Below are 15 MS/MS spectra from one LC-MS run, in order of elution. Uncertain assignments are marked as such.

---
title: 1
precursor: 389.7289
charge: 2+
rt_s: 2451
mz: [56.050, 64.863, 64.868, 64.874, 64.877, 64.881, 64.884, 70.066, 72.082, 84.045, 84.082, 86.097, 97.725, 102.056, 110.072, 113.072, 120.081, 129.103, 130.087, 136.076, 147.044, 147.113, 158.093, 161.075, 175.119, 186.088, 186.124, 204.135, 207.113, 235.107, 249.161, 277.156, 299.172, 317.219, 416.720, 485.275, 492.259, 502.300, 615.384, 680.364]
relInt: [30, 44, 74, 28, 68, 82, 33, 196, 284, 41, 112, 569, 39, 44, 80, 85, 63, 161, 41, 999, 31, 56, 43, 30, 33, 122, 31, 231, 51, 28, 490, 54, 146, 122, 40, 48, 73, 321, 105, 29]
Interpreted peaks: y(1) +K at 147.113; y(2) +G at 204.135; y(3) +I at 317.219; y(5) +QG at 502.300; b(2) +IY at 277.156; y(1)-H2O at 129.103; y(1)-NH3 at 130.087; y(2)-H2O at 186.124; y(5)-NH3 at 485.275; a(2) at 249.161; QG-CO internal at 158.093; QG internal at 186.088; QGI internal at 299.172; immonium Q-NH3 at 84.045; immonium K-NH3 at 84.082; immonium L/I at 86.097; immonium Y at 136.076
Top hit: IYQGIGK, probability 0.60
Measured neutral mass: 777.443 Da

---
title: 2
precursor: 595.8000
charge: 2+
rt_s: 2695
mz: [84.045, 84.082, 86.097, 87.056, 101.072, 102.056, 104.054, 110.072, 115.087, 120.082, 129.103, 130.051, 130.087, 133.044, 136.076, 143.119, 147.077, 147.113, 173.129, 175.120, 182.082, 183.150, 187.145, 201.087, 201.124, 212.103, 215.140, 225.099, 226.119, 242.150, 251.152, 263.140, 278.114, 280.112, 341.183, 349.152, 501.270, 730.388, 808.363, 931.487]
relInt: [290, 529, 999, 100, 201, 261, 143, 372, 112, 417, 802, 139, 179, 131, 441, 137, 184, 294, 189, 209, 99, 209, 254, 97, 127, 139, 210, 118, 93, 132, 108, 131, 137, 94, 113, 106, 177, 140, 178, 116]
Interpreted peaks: no ion series assigned
Top hit: unknown
Measured neutral mass: 1189.585 Da

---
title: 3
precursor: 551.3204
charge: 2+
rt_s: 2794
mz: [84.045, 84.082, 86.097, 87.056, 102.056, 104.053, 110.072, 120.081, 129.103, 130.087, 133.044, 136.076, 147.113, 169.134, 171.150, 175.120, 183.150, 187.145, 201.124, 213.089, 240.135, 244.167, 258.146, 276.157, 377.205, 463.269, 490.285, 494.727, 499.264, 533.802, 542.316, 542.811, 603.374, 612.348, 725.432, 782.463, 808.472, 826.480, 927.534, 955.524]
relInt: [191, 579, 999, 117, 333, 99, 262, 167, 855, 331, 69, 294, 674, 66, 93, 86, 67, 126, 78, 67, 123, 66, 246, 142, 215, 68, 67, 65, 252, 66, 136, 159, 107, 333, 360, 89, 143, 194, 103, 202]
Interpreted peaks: y(1) +K at 147.113; y(2) +E at 276.157; y(3) +T at 377.205; y(4) +L at 490.285; b(5) at 612.348; b(6) +L at 725.432; b(7) +T at 826.480; b(8) +E at 955.524; y(1)-H2O at 129.103; y(1)-NH3 at 130.087; y(2)-H2O at 258.146; b(7)-H2O at 808.472; a(8) at 927.534; precursor-H2O++ at 542.316; immonium E-H2O at 84.045; immonium K-NH3 at 84.082; immonium L/I at 86.097; immonium E at 102.056
Top hit: QRDLVLTEK, probability 0.80 or QRDVLLTEK, probability 0.05
The order of two neighbouring residues is in doubt.
Measured neutral mass: 1100.626 Da

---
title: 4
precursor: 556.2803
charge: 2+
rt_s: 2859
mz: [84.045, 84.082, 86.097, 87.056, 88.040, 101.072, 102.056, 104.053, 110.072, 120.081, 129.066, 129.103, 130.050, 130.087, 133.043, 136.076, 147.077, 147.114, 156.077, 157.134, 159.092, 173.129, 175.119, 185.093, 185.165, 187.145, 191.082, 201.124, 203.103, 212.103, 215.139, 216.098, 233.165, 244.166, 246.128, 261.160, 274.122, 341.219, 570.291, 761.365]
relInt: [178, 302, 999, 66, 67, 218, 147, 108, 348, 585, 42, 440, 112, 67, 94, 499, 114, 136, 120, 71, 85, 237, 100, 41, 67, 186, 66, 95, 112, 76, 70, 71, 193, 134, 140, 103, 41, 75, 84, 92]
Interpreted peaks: no ion series assigned
Top hit: not identified
Measured neutral mass: 1110.546 Da

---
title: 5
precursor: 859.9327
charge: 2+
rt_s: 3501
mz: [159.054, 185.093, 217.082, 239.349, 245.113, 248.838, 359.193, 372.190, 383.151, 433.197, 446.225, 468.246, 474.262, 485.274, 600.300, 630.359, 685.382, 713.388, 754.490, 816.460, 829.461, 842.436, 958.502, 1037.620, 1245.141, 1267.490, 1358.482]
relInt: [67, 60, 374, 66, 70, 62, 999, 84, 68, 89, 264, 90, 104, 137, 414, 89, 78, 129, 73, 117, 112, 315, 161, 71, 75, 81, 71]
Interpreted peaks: no ion series assigned
Top hit: no reliable match
Measured neutral mass: 1717.851 Da

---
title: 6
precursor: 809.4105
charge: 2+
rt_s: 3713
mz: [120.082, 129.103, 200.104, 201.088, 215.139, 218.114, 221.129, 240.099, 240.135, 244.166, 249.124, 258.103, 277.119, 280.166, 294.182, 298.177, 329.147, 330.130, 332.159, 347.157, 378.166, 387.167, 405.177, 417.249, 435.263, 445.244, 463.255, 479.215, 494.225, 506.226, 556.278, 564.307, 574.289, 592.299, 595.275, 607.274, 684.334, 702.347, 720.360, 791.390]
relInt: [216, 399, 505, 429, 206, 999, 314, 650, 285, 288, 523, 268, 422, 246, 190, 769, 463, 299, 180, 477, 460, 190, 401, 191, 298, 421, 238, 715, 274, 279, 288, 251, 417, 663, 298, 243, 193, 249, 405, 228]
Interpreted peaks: no ion series assigned
Top hit: unknown
Measured neutral mass: 1616.806 Da

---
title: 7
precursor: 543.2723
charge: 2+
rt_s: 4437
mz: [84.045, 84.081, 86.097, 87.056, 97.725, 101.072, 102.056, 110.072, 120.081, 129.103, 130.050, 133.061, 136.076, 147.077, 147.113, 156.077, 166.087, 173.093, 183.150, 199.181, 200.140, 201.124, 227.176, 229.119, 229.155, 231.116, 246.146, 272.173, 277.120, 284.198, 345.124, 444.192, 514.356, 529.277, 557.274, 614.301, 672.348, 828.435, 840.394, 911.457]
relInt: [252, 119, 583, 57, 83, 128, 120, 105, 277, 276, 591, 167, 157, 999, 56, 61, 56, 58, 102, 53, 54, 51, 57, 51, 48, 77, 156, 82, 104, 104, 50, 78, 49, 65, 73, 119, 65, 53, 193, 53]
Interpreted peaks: no ion series assigned
Top hit: unidentified
Measured neutral mass: 1084.530 Da

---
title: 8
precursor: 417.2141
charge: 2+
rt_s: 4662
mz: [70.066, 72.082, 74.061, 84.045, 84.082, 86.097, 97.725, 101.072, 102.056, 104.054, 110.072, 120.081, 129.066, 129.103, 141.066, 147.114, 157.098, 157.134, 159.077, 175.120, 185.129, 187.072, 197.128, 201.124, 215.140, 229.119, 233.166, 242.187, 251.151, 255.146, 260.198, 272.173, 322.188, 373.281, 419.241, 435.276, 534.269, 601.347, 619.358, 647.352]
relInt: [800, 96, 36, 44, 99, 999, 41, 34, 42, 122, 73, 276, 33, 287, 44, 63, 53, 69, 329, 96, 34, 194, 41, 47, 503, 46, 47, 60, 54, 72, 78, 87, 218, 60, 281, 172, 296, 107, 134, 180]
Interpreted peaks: y(1) +R at 175.120; y(2) +P at 272.173; y(3) +F at 419.241; y(4) +D at 534.269; y(5) +L at 647.352; b(2) +DA at 187.072; y(2)-NH3 at 255.146; a(2) at 159.077; AL-CO internal at 157.134; AL internal at 185.129; LD-CO internal at 201.124; LD internal at 229.119; immonium P at 70.066; immonium L/I at 86.097; immonium F at 120.081
Top hit: DALDFPR, probability 0.85
Molecular formula: C37H56N10O12
Measured neutral mass: 832.414 Da

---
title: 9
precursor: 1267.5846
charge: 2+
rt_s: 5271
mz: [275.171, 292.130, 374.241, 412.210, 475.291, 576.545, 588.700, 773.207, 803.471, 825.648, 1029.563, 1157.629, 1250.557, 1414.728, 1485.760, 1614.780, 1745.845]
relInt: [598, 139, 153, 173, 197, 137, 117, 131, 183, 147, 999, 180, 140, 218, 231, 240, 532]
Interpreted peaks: y(3) +GAK at 275.171; y(4) +V at 374.241; y(5) +T at 475.291; y(8) +SQL at 803.471; y(10) +PE at 1029.563; y(11) +Q at 1157.629; y(13) +QE at 1414.728; y(14) +A at 1485.760; y(15) +E at 1614.780; y(16) +M at 1745.845
Top hit: EASESGDLMEAQEQPESQLTVGAK, probability 0.90
Molecular formula: C103H168N28O44S
Measured neutral mass: 2533.155 Da

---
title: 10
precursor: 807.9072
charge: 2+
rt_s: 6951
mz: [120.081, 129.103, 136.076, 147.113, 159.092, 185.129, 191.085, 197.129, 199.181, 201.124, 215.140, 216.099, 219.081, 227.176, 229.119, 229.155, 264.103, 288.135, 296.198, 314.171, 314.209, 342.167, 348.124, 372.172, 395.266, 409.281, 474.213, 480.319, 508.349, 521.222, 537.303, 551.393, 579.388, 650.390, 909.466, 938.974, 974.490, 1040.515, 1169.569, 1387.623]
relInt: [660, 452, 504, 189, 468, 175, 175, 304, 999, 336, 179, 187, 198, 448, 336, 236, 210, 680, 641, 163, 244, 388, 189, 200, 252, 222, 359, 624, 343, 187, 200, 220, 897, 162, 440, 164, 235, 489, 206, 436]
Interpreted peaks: no ion series assigned
Top hit: unidentified
Measured neutral mass: 1613.800 Da

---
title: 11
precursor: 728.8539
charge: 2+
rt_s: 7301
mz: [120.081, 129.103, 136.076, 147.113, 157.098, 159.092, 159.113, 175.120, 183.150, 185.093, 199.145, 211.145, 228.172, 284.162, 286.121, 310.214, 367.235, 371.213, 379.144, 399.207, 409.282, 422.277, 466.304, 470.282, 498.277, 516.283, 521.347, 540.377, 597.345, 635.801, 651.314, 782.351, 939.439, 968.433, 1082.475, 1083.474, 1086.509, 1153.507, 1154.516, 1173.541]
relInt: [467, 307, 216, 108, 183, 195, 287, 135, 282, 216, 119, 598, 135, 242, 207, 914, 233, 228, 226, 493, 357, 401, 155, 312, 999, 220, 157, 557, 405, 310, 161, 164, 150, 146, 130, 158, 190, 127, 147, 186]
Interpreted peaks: no ion series assigned
Top hit: unassigned
Measured neutral mass: 1455.693 Da

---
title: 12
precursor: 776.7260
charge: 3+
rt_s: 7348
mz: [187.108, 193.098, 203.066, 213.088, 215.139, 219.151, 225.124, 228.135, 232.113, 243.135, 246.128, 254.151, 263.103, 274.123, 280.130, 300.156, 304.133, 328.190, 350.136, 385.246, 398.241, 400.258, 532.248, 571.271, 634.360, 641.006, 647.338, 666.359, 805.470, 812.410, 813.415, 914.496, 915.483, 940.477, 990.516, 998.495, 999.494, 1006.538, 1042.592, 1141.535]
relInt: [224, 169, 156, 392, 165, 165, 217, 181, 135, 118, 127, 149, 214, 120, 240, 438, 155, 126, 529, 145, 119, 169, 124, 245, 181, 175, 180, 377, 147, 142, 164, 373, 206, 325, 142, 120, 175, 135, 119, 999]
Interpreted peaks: y(6) at 647.338; y(9) +PGL at 914.496; y(10) +K at 1042.592; y(17)++ at 940.477; b(2) +SD at 203.066; b(3) +F at 350.136
Top hit: SDFVYDVMESIKPGLPSTNTK, probability 0.90
Molecular formula: C103H162N24O35S
Measured neutral mass: 2327.156 Da

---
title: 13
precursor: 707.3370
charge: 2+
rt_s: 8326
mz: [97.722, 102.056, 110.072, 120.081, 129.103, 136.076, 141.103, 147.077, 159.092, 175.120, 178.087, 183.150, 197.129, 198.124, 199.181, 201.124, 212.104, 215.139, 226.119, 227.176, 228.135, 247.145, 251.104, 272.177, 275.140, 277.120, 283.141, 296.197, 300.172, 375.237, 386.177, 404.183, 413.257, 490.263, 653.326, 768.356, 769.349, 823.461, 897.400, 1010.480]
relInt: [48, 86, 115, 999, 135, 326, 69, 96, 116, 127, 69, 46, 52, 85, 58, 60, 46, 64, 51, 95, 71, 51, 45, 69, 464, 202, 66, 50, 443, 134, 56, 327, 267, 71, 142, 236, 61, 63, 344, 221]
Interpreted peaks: no ion series assigned
Top hit: no confident match
Measured neutral mass: 1412.659 Da

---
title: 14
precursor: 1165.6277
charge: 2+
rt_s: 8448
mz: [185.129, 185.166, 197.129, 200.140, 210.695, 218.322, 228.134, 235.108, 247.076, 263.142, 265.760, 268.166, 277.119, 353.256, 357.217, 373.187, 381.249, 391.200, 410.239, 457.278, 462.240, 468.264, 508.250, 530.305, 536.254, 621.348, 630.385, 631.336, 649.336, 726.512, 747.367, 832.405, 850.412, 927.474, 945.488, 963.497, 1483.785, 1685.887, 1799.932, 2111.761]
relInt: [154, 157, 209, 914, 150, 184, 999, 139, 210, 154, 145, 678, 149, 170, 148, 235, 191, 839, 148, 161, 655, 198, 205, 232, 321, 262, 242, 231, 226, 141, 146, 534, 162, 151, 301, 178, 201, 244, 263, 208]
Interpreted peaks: no ion series assigned
Top hit: unknown
Measured neutral mass: 2329.241 Da

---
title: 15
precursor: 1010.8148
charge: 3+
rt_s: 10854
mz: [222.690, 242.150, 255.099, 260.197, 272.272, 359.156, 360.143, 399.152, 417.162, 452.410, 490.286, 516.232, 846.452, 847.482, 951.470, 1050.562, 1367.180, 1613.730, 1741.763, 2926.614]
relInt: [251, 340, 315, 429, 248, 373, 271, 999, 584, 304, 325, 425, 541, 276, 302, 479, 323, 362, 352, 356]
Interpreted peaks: y(2) +LK at 260.197; y(4) +TE at 490.286; y(8) at 846.452; y(10) +GF at 1050.562; y(15) at 1613.730; y(16) +Q at 1741.763; b(3) +[Acetyl]-TES at 360.143; b(4) +G at 417.162; b(5) +V at 516.232; b(2)-H2O at 255.099; b(4)-H2O at 399.152; LQ internal at 242.150; SGVD internal at 359.156
Top hit: [Acetyl]-TESGVDLGFDLLQDGFDEGFGEGLTELK, probability 0.90
Molecular formula: C134H200N30O50
Measured neutral mass: 3029.423 Da

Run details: The sample material stems from Nematostella vectensis. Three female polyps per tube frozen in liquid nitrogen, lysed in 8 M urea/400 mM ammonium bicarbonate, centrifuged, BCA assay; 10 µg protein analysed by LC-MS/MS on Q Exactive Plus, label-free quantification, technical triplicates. Conditions of this sample: material: whole polyps (3 females pooled); strain: North Carolina population; treatment: control (20 °C, normal conditions). The enzyme used for digestion was trypsin. Ion dissociation was performed by HCD.